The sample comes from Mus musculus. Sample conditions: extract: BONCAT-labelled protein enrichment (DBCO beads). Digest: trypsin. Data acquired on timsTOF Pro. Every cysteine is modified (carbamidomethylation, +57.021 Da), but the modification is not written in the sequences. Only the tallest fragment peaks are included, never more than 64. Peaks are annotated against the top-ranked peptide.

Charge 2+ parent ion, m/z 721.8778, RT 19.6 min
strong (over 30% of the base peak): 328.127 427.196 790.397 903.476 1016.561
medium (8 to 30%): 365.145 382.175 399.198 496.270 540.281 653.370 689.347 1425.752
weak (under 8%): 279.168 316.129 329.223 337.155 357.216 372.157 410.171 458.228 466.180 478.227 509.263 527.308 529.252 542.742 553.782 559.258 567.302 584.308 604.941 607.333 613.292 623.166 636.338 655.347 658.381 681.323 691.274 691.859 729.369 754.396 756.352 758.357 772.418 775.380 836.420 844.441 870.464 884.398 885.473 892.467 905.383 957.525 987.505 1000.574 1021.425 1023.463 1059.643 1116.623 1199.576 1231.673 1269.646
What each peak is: 328.127: b3, 357.216: y3-H2O, 399.198: a4, 410.171: b4-NH3, 427.196: b4, 458.228: LTEN internal, 540.281: b5, 636.338: b6-NH3, 653.370: b6, 689.347: y6, 790.397: y7, 885.473: y8-H2O, 903.476: y8, 1016.561: y9
Sequences that fit:
1. [+27.9949]-GQNVLLTENAEVK (confidence 0.40)
Neutral mass: 1441.741 Da